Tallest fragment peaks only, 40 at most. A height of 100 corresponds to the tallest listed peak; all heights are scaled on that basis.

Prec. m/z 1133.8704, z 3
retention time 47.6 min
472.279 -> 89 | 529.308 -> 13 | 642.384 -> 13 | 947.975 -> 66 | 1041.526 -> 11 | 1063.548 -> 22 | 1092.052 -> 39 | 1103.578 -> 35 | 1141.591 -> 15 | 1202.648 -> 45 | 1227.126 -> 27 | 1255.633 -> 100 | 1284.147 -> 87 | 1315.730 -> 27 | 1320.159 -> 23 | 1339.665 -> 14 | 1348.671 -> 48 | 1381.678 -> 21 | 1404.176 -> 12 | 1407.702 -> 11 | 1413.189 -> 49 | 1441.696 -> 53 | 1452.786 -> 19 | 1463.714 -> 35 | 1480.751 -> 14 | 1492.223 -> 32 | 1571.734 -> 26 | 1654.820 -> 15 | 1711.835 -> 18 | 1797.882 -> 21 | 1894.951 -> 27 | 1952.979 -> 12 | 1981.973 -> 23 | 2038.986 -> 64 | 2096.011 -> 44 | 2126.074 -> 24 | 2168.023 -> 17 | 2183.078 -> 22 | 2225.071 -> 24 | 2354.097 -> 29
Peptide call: AESETGEEGPMVTE[+57.0215]SDIQHIVSSWTGIPVEK
ID confidence: 40%
Not ruled out: AESETGEEGPMVTESD[+57.0215]IQHIVSSWTGIPVEK, 30%
Too few site-determining ions to place the modification firmly.
What each peak is under the best match: 472.279: y4; 642.384: y6; 1103.578: y10; 1202.648: y11; 1315.730: y12; 1452.786: y13; 1041.526: y18^2+; 2183.078: y19; 1092.052: y19^2+; 1141.591: y20^2+; 1255.633: y22^2+; 1284.147: y23^2+; 1348.671: y24^2+; 1413.189: y25^2+; 1441.696: y26^2+; 1492.223: y27^2+; 1339.665: y24-H2O^2+; 1404.176: y25-H2O^2+

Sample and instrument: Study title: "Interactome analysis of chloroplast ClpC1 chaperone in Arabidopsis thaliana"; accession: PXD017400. This one is from Arabidopsis thaliana. Experimental condition: material: rosette leaf, StrepTactin affinity eluate. Enzymatic digestion was performed using trypsin. Note that the instrument was Q Exactive.